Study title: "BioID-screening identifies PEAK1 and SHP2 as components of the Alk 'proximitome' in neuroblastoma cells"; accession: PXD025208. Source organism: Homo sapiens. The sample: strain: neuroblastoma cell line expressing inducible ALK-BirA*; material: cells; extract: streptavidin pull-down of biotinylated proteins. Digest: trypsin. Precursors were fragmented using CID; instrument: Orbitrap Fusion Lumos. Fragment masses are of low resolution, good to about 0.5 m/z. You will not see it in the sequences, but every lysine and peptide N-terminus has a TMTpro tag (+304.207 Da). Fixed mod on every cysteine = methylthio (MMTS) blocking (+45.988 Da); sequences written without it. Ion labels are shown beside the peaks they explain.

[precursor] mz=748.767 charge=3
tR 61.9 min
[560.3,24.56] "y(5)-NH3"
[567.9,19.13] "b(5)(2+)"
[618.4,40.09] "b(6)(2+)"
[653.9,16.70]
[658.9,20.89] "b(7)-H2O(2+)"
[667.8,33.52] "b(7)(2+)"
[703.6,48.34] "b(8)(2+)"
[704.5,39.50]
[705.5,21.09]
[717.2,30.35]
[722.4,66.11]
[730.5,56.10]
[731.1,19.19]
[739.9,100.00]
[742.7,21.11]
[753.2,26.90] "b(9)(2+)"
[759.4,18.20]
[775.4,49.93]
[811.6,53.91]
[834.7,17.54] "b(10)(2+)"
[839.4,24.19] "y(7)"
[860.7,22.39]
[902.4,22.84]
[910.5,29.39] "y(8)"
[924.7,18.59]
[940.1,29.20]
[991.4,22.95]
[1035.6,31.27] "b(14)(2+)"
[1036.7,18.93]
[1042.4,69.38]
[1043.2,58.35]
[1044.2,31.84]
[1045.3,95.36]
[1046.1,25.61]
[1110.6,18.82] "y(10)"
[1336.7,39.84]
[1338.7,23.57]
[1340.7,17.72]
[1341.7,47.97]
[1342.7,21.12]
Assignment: KLGVQTVAVYSEADR 99%
Molecular formula: C87[13C]14H168N22[15N]4O30
Monoisotopic mass: 2243.2771 Da
Backbone bonds with an ion: 7 of 14
From protein: Methylcrotonoyl-CoA carboxylase subunit alpha, mitochondrial (MCCC1, Q96RQ3)
Position in protein: 70-84
Protein's organism: Homo sapiens
Measured neutral mass: 2243.279 Da
Order not shown by the fragments: K1-Q5, S11-D14